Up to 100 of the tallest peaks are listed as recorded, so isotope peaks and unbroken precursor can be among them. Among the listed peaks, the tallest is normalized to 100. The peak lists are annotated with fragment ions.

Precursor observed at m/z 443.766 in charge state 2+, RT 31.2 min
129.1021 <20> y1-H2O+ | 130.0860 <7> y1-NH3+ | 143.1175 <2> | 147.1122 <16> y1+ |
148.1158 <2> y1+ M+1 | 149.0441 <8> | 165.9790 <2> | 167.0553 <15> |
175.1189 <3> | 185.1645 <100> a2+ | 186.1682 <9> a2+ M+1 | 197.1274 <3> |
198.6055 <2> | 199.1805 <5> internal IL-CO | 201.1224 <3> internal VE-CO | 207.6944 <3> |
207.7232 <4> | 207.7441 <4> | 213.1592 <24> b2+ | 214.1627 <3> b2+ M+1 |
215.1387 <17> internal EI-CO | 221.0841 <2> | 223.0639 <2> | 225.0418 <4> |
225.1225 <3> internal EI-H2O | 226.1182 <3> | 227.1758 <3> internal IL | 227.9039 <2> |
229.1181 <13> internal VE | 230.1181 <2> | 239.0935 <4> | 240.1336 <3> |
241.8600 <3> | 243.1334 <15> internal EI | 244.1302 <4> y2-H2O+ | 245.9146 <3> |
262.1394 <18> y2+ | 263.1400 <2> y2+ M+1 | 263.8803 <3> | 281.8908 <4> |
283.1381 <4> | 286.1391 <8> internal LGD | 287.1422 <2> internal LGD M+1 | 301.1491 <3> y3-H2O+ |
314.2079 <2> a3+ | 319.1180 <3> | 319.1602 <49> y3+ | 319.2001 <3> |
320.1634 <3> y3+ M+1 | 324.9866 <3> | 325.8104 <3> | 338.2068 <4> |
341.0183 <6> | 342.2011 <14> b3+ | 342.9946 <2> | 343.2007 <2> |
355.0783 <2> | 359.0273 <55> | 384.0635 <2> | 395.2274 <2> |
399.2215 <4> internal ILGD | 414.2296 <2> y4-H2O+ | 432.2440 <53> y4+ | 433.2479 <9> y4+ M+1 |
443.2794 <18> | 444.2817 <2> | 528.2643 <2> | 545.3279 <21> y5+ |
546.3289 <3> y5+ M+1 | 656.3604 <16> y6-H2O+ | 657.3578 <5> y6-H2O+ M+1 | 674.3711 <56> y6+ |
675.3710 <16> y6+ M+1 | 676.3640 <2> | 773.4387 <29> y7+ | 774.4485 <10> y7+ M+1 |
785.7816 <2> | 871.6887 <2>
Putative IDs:
#1 IVEILGDK - 0.99
Mods: none
Chemical formula: C40H71N9O13
Neutral mass: 885.517 Da
Order taken from the database: none

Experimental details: The proteins were cleaved with trypsin. MS instrument: Q Exactive | fragmentation: HCD.